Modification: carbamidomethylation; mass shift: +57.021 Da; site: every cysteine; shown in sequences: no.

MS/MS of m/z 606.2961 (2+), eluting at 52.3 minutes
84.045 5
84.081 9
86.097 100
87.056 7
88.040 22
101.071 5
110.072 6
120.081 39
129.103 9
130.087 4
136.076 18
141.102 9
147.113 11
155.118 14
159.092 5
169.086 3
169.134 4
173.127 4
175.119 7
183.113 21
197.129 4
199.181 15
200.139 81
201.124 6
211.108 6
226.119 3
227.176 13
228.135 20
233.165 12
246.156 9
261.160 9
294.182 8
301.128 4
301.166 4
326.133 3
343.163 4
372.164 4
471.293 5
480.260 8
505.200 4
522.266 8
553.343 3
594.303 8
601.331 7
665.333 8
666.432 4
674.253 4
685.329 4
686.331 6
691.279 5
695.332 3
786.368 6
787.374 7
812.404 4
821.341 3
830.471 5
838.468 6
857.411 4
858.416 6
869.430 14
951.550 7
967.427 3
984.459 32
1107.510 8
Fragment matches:
84.081 → Imm-K-NH3
86.097 → Imm-L/I
87.056 → a1
88.040 → Imm-D
120.081 → Imm-F
129.103 → y1-H2O
130.087 → y1-NH3
147.113 → y1
159.092 → Imm-W
200.139 → a2
211.108 → b2-NH3
228.135 → b2
294.182 → y2
301.128 → int NW
326.133 → b3-NH3
343.163 → b3
372.164 → int ANW
480.260 → y3
594.303 → y4
665.333 → y5
812.404 → y6
869.430 → y7
967.427 → y8-NH3
984.459 → y8
Best hit: NLDGFANWFK (very strong, 99%)
PTMs: none
Intensity explained: 60%
From protein: Ferritin (ANACAC_03530, B0MIS5)
Protein positions: 35-44
Taxon: Anaerostipes caccae
Observed mass: 1210.578 Da

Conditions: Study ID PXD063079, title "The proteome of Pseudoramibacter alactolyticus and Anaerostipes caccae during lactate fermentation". The study covers Anaerostipes caccae and Pseudoramibacter alactolyticus. Sample details: material: cells; time: mid-exponential phase. Digest: trypsin. Instrument: Q Exactive; fragmentation: HCD.